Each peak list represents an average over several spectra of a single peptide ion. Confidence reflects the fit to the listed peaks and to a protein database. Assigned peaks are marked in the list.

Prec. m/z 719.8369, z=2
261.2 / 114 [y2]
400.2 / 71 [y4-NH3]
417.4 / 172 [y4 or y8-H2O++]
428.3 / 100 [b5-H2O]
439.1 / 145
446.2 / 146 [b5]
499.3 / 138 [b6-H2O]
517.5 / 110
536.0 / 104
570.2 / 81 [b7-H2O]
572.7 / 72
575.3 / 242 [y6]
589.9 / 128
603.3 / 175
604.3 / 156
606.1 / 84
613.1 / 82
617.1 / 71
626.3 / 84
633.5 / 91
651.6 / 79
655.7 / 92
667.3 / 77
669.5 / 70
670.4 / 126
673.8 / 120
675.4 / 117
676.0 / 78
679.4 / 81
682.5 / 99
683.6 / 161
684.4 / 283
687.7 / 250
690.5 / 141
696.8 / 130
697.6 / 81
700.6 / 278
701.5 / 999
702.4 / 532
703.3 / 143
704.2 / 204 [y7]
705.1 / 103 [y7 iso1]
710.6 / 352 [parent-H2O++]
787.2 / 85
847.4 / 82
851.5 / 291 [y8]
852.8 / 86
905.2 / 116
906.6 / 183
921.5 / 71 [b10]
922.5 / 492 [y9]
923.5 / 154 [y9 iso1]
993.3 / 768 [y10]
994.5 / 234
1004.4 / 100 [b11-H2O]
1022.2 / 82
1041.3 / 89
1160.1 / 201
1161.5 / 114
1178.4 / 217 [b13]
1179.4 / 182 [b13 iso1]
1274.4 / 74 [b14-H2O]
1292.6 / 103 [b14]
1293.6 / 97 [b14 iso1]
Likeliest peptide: GMGSIAAM(+15.99)EGTGVNK
Certainty: almost certain, 99%
Other possibilities: none close
Mods: oxidation on M8 | Molecular formula: C57H99N17O22S2 | Calculated mass: 1437.6592 Da | Explained intensity: 40% | Cleavages seen: 8 of 14 | Taxon: Schizosaccharomyces pombe

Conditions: This one is from Schizosaccharomyces pombe. Fragmentation technique: CID. Low-resolution MS/MS; allow 0.5 m/z on fragment masses.